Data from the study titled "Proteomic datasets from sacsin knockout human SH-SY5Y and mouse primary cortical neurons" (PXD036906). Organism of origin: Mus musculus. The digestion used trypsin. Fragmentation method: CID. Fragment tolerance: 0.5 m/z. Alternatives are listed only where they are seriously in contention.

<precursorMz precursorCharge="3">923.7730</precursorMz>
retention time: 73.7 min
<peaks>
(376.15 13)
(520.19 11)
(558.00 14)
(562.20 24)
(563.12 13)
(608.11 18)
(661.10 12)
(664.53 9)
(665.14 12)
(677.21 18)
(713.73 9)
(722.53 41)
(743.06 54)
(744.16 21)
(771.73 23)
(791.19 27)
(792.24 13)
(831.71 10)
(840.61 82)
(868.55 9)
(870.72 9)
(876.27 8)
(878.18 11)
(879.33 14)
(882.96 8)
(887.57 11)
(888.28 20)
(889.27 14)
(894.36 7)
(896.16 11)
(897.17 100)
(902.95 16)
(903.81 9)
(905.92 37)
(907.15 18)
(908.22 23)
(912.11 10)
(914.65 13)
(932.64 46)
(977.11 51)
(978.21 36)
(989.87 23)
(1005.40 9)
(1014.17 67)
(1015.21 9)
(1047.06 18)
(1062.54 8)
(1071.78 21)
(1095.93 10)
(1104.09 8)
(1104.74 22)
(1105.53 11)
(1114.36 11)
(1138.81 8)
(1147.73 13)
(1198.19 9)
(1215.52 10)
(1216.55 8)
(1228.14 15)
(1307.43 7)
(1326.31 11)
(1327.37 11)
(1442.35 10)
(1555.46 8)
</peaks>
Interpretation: [TMT6plex]-SC[Carbamidomethyl]C[Trioxidation]DYALHVDITHWNDSVK[TMT6plex] (very likely)
Calculated mass: 2768.2940 Da; Mass error: +1.1 ppm; Matched intensity: 67%; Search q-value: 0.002; From protein: Dihydropyrimidinase-related protein 3 (Dpysl3, Q62188); Residues whose order the peaks leave open: S1-C3, H13-W14
Marked peaks:
<peaks>
(376.15 13) = y_1
(520.19 11) = n/a
(558.00 14) = n/a
(562.20 24) = y_3
(563.12 13) = n/a
(608.11 18) = y_8^2+
(661.10 12) = n/a
(664.53 9) = n/a
(665.14 12) = y_9^2+
(677.21 18) = y_4
(713.73 9) = n/a
(722.53 41) = y_10^2+
(743.06 54) = b_4
(744.16 21) = b_4 iso1
(771.73 23) = y_11^2+
(791.19 27) = y_5
(792.24 13) = y_5 iso1
(831.71 10) = n/a
(840.61 82) = y_12^2+
(868.55 9) = n/a
(870.72 9) = n/a
(876.27 8) = n/a
(878.18 11) = n/a
(879.33 14) = n/a
(882.96 8) = n/a
(887.57 11) = n/a
(888.28 20) = n/a
(889.27 14) = n/a
(894.36 7) = n/a
(896.16 11) = n/a
(897.17 100) = b_13^2+ or y_13^2+
(902.95 16) = n/a
(903.81 9) = n/a
(905.92 37) = b_5
(907.15 18) = n/a
(908.22 23) = n/a
(912.11 10) = n/a
(914.65 13) = n/a
(932.64 46) = y_14^2+
(977.11 51) = b_6
(978.21 36) = b_6 iso1
(989.87 23) = b_14^2+
(1005.40 9) = n/a
(1014.17 67) = y_15^2+
(1015.21 9) = n/a
(1047.06 18) = b_15^2+
(1062.54 8) = n/a
(1071.78 21) = y_16^2+
(1095.93 10) = n/a
(1104.09 8) = n/a
(1104.74 22) = b_16^2+
(1105.53 11) = n/a
(1114.36 11) = y_7
(1138.81 8) = n/a
(1147.73 13) = b_17^2+
(1198.19 9) = n/a
(1215.52 10) = y_8
(1216.55 8) = y_8 iso1
(1228.14 15) = n/a
(1307.43 7) = n/a
(1326.31 11) = b_9
(1327.37 11) = b_9 iso1
(1442.35 10) = n/a
(1555.46 8) = n/a
</peaks>